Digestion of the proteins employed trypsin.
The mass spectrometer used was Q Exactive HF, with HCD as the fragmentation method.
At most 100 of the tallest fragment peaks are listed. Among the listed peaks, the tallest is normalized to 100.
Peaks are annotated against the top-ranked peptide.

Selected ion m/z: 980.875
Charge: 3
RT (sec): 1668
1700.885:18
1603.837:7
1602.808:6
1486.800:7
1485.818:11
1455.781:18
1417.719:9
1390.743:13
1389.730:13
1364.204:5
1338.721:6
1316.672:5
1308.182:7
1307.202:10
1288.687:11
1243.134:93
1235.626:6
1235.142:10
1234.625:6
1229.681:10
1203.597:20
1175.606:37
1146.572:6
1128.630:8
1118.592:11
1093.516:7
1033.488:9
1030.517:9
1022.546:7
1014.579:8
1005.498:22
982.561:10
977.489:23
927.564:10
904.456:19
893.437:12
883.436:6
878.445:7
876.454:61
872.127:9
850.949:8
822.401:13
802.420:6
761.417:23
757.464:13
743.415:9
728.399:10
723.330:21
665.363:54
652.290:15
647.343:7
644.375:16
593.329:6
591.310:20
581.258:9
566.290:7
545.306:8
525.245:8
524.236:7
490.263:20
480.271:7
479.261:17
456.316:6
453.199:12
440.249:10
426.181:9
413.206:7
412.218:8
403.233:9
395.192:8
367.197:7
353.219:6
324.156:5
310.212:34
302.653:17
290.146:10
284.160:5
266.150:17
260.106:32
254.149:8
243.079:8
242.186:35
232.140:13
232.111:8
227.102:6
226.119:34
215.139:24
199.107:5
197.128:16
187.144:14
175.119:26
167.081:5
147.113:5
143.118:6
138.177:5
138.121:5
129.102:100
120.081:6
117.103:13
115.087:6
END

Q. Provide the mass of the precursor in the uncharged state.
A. 2939.603 Da. Working: subtract the proton mass 1.00728 from the m/z, then multiply by 3.

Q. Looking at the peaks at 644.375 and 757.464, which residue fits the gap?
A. Observed 113.089, residue mass 113.084, matched to leucine or isoleucine (L/I).

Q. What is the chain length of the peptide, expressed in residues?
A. Residue count: 26.

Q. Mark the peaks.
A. [(175.119, "y1 +R"), (232.140, "y2 +G"), (545.306, "y5 +LAE"), (644.375, "y6 +V"), (757.464, "y7 +I"), (927.564, "y9 +GI"), (1014.579, "y10 +S"), (1128.630, "y11 +N"), (1229.681, "y12 +T"), (1455.781, "y14 +PE"), (728.399, "y14^2"), (1022.546, "y18^2"), (1243.134, "y22^2"), (1307.202, "y23^2 +K"), (215.139, "b2 +IT"), (456.316, "b4 +IK"), (1485.818, "b12"), (743.415, "b12^2"), (1234.625, "y22-NH3^2"), (197.128, "b2-H2O"), (310.212, "b3-H2O"), (440.249, "b8-H2O^2"), (187.144, "a2"), (120.081, "Imm-F")]

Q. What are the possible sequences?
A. ITIKPQTDRWVFPETNSGIIVLAEGR 0.99

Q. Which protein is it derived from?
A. Adenosylhomocysteinase (LOC100825651, A0A0Q3HJQ0), residues 369 to 394.

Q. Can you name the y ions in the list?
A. y1, y2, y5, y6, y7, y9, y10, y11, y12, y14, y18, y22 and y23.

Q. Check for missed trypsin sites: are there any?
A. 1 in total, after R9.